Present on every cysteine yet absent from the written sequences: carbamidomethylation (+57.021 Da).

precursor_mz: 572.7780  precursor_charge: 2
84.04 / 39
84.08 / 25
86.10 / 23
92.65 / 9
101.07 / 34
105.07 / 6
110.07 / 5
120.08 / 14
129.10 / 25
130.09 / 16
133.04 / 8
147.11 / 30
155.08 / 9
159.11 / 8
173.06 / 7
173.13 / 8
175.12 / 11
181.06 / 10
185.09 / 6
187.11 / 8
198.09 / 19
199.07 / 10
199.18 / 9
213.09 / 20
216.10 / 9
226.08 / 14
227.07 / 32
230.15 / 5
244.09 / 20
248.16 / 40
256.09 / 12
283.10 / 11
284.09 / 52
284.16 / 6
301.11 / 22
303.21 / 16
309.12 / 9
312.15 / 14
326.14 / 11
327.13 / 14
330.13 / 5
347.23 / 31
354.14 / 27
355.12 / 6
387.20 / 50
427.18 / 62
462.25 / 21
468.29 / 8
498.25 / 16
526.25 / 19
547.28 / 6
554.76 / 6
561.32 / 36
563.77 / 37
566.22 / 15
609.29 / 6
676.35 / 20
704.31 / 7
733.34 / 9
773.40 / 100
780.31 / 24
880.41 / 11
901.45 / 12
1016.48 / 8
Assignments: 84.04 is immonium Q-NH3, 84.08 is immonium K-NH3, 101.07 is a1+, 129.10 is y1-H2O+, 130.09 is y1-NH3+, 147.11 is y1+, 173.06 is int DG, 185.09 is int PD-CO, 213.09 is int PD, 216.10 is a2+, 226.08 is b2-H2O+, 227.07 is b2-NH3+, 230.15 is y2-H2O+, 244.09 is b2+, 248.16 is y2+, 283.10 is b3-H2O+, 284.09 is b3-NH3+, 301.11 is b3+, 312.15 is int PDV, 330.13 is int DVD, 347.23 is y3+, 354.14 is b4-H2O+, 355.12 is b4-NH3+, 387.20 is y7++, 427.18 is int PDVD, 462.25 is y4+, 526.25 is int PDVDV, 561.32 is y5+, 563.77 is parent-H2O++, 566.22 is b6-H2O+, 676.35 is y6+, 773.40 is y7+, 780.31 is b8-H2O+, 901.45 is y9+, 1016.48 is y10+
Possible identities: {"QDGAPDVDVTK": 0.99}
Monoisotopic mass: 1143.5408 Da
Precursor error: +0.6 ppm
Backbone bonds with an ion: 10 of 10
Source protein: Glycine--tRNA ligase (GARS1, A0A671WEN4)
Location: 92-102
Order not fixed by the main ion series: none

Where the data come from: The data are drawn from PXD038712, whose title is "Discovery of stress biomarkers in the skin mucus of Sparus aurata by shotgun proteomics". Organism: Sparus aurata. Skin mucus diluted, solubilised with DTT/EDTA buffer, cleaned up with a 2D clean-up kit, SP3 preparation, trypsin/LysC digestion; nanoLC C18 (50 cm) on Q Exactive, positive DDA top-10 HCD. Recorded for this sample: material: skin mucus; treatment: hypoxia. Cleaved with trypsin. What were the spectra measured on? Q Exactive.